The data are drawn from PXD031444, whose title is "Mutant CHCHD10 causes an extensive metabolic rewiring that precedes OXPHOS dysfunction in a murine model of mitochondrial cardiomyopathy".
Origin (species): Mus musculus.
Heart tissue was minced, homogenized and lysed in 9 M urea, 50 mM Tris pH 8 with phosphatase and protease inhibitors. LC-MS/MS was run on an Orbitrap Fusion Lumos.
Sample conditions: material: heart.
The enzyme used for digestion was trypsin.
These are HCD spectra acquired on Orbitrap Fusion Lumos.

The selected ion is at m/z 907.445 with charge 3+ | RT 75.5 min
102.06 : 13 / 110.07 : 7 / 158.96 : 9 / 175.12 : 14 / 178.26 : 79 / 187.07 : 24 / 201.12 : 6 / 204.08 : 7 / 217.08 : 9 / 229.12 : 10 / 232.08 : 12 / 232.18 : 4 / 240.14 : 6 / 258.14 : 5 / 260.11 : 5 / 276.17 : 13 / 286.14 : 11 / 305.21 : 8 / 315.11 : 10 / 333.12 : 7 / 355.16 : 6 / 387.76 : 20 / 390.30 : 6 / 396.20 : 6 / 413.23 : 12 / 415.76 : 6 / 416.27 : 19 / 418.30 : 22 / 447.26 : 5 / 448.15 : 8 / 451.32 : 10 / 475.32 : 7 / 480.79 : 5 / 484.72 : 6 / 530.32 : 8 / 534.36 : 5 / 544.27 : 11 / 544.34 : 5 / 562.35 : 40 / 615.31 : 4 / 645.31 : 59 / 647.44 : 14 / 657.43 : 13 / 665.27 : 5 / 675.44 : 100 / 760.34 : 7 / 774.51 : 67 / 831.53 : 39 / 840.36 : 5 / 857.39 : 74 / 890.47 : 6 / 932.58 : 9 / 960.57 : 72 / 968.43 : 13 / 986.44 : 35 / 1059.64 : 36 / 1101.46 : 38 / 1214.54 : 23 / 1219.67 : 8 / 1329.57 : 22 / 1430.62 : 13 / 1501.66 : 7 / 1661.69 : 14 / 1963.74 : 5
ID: (tmtpro)-IGSIVGEVC(cam)ATDLDEPDTMHTR
Conf.: secure
Other candidates: none
PTMs: a TMTpro tag on the N-terminus and carbamidomethylation on C9
Molecular formula: C107[13C]7H187N29[15N]2O41S2
Calculated monoisotopic mass: 2719.3118 Da
Share of listed intensity explained: 83%
Cleavages seen: 21 of 21
Observed mass: 2719.313 Da
Stretches of unproven order: none
Explained peaks: 102.06 -> imm. E, 110.07 -> imm. H, 175.12 -> y1, 187.07 -> int GE, 201.12 -> int SI, 204.08 -> int C(cam)A-CO, 217.08 -> int TD, 229.12 -> int EV, 232.08 -> int C(cam)A, 240.14 -> int GSI-H2O, 258.14 -> int GSI, 260.11 -> int VC(cam), 276.17 -> y2, 286.14 -> int VGE, 305.21 -> intact tag, 315.11 -> int C(cam)AT-H2O, 333.12 -> int C(cam)AT, 390.30 -> a1, 396.20 -> y3-NH3, 413.23 -> y3, 418.30 -> b1, 448.15 -> int C(cam)ATD, 475.32 -> b2, 484.72 -> y8-H2O 2+, 534.36 -> a3, 544.27 -> y4, 544.34 -> b3-H2O, 562.35 -> b3, 645.31 -> y5, 647.44 -> a4, 657.43 -> b4-H2O, 675.44 -> b4, 760.34 -> y6, 774.51 -> b5, 831.53 -> b6, 840.36 -> y7-NH3, 857.39 -> y7, 932.58 -> a7, 960.57 -> b7, 968.43 -> y8-H2O, 986.44 -> y8, 1059.64 -> b8, 1101.46 -> y9, 1214.54 -> y10, 1219.67 -> b9, 1329.57 -> y11, 1430.62 -> y12, 1501.66 -> y13, 1661.69 -> y14